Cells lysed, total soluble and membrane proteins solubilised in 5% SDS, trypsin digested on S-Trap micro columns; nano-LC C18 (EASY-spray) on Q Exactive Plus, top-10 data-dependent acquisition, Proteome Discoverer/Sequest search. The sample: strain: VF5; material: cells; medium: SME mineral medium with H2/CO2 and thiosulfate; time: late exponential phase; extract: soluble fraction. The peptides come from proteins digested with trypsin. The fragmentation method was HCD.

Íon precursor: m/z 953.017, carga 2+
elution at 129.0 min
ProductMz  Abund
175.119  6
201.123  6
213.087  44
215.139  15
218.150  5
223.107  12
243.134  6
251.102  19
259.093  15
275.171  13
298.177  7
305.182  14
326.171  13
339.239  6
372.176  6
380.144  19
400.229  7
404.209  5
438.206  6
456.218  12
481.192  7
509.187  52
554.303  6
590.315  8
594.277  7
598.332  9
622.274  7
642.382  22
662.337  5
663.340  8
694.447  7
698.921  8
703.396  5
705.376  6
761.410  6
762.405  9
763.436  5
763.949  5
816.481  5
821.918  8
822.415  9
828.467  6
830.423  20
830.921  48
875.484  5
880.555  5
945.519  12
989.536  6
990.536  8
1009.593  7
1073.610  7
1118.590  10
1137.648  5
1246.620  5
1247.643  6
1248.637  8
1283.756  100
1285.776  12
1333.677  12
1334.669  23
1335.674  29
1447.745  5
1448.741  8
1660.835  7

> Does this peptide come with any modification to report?
No, none.

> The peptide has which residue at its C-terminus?
Lysine, K.

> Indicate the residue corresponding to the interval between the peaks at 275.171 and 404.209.
The gap is 129.038, which matches glutamate (E), residue mass 129.043.

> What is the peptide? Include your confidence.
SYEEIPLKEILSVEGAK
Probability correct: 0.99

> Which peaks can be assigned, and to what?
201.123 (y2-NH3); 215.139 (internal EI-CO); 218.150 (y2); 223.107 (a2); 243.134 (internal EI); 251.102 (b2); 259.093 (internal EE); 275.171 (y3); 339.239 (internal PLK); 372.176 (internal EEI); 380.144 (b3); 400.229 (y8-NH3 2+); 404.209 (y4); 481.192 (a4); 509.187 (b4); 590.315 (y6); 594.277 (a5); 622.274 (b5); 642.382 (y12 2+); 694.447 (internal PLKEIL); 698.921 (y13 2+); 703.396 (y7); 763.436 (y14 2+); 816.481 (y8); 945.519 (y9); 1073.610 (y10); 1283.756 (y12)

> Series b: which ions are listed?
b2, b3, b4 and b5.